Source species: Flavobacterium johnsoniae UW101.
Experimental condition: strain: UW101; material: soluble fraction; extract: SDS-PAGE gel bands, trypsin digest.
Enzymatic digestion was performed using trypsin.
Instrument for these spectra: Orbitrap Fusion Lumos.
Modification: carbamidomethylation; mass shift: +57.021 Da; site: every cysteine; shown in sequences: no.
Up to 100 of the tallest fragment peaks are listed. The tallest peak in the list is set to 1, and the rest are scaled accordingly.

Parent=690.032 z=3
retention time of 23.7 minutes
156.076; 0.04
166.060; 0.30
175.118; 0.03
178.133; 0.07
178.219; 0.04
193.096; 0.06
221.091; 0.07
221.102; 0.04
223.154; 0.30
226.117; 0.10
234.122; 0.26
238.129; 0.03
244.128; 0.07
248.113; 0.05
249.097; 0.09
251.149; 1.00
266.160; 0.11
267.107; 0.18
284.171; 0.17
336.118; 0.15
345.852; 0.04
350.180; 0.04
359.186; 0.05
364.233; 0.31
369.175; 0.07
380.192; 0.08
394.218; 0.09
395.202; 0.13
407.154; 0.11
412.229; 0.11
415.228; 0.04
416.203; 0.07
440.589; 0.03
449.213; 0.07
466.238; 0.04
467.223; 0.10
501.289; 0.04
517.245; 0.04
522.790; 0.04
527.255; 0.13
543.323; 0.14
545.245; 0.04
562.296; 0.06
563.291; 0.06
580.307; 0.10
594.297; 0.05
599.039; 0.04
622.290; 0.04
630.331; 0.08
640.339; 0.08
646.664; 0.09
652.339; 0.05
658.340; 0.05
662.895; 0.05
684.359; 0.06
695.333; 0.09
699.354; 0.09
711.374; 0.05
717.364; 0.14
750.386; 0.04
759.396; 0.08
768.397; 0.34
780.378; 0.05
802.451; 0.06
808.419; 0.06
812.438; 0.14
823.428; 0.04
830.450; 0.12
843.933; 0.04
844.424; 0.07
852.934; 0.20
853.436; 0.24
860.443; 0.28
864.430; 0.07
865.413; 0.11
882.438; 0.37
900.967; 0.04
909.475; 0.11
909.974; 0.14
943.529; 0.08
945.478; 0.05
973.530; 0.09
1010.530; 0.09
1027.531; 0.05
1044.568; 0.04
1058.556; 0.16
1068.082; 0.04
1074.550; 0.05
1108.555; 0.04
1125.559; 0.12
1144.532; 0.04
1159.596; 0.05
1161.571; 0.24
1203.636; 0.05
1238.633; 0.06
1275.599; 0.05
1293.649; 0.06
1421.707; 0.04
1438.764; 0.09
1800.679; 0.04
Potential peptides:
* IHIHESILDKNGAIDQHK: 0.99
Modifications: none
Matched intensity: 61%
Bonds covered: 16 of 17
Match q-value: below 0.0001
Protein: Conserved protein/domain typically associated with flavoprotein oxygenase DIM6/NTAB family-like protein (Fjoh_1593, A5FJK1)
Residues: 162-179
Neutral mass: 2067.074 Da
Residues whose order the peaks leave open: H17-K18
Fragment assignments:
mz,ion
251.15,b2
882.44,y8
768.40,y7
364.23,b3
223.15,a2
853.44,y15++ 13C
852.93,y15++
267.11,HE internal
284.17,y2
1058.56,b9
812.44,b7-H2O
717.36,b6
909.97,y16++ 13C
527.26,y4
395.20,y3-NH3
830.45,b7
1125.56,y10
412.23,y3
266.16,y2-H2O
865.41,y8-NH3
909.48,y16++
467.22,IHES internal
1438.76,y13
1010.53,y9
699.35,b6-H2O
394.22,y3-H2O
249.10,HE-H2O internal
380.19,IHE internal
943.53,b8
630.33,b5
640.34,y5
864.43,y8-H2O
244.13,DK internal
844.42,y15-NH3++
1238.63,y11
684.36,p-NH3+++
802.45,a7
359.19,b6++
652.34,y17+++
711.37,y6
750.39,y7-H2O
900.97,y16-NH3++
350.18,b6-H2O++
501.29,b4
843.93,y15-H2O++